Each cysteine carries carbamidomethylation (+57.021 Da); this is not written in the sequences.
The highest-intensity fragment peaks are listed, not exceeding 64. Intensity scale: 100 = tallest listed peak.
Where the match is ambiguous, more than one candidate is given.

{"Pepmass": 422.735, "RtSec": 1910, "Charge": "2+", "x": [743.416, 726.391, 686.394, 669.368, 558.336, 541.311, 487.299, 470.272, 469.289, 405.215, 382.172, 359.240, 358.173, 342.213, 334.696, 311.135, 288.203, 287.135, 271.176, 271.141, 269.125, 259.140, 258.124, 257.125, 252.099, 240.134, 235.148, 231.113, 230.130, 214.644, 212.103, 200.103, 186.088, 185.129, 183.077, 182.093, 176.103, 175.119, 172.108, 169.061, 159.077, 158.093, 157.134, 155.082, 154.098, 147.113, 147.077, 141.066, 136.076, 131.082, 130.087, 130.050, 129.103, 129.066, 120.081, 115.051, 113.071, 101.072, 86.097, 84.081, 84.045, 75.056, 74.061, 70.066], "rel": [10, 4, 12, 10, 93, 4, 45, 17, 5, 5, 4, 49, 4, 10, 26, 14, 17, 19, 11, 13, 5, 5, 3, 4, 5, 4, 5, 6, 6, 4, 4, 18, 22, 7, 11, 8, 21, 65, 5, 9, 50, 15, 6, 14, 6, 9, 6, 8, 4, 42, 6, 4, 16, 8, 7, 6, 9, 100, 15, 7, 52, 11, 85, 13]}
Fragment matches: 175.119 [y1 +R] | 288.203 [y2 +I] | 359.240 [y3 +A] | 487.299 [y4 +Q] | 558.336 [y5 +A] | 686.394 [y6 +Q] | 743.416 [y7 +G] | 159.077 [b2 +TG] | 287.135 [b3 +Q] | 358.173 [b4 +A] | 158.093 [y1-NH3] | 271.176 [y2-NH3] | 342.213 [y3-NH3] | 469.289 [y4-H2O] | 470.272 [y4-NH3] | 541.311 [y5-NH3] | 669.368 [y6-NH3] | 726.391 [y7-NH3] | 141.066 [b2-H2O] | 269.125 [b3-H2O] | 74.061 [a1] | 131.082 [a2] | 259.140 [a3] | 157.134 [internal-AI-CO] | 172.108 [internal-QA-CO] | 185.129 [internal-AI] | 186.088 [internal-GQ] | 200.103 [internal-QA] | 257.125 [internal-GQA] | 271.141 [internal-AQA] | 84.045 [imm Q-NH3] | 86.097 [imm L/I] | 101.072 [imm Q]
Top candidate: TGQAQAIR (very high, 99%)
Mods: none; Monoisotopic mass: 843.4563 Da; Bonds covered: 7 of 7; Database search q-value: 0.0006; Protein match: Small ribosomal subunit protein uS9 (rpsI, P66645); Measured neutral mass: 843.455 Da

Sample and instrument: The biological source of the sample is Staphylococcus aureus. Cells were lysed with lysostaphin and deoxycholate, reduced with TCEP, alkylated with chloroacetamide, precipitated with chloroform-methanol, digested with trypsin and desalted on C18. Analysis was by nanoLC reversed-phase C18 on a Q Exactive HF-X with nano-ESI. Sample conditions: strain: SA191REV (sequence type 239); material: cells; medium: LB. Enzymatic digestion was performed using trypsin.